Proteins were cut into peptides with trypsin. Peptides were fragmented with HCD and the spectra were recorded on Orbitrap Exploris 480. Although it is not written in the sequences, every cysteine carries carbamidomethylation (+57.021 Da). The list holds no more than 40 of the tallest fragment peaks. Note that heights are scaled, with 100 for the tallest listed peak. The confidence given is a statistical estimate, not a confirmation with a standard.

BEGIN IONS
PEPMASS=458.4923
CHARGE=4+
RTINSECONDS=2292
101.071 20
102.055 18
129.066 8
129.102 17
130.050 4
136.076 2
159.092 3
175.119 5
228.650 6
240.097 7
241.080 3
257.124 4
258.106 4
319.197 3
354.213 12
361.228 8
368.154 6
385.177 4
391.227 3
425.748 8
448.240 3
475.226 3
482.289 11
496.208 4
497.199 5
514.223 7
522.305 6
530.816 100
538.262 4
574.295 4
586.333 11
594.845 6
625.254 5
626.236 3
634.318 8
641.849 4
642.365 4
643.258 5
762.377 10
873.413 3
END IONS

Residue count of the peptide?
It has 14 residues.

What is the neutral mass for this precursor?
A neutral mass of 1829.940 Da follows from (m/z − 1.00728) × 4.

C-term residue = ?
Arginine, i.e. R.

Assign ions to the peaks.
mz,ion
101.07,a1
102.06,imm E
136.08,imm Y
175.12,y1
240.10,b2-17
257.12,b2
258.11,internal QE
354.21,y8^3
361.23,y5^2
368.15,b3-17
425.75,y6^2
482.29,y7^2
497.20,b4-17
514.22,b4
522.31,y8-17^2
530.82,y8^2
586.33,y9-17^2
594.85,y9^2
625.25,b5-18
626.24,b5-17

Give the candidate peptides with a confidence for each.
1. QQQEEQPLEVRKYR: confident
Likely also present: AKQGVQGAWETAK, 3+, precursor 458.58. Ions: y3 319.20, y4 448.24, y5 634.32, y7 762.38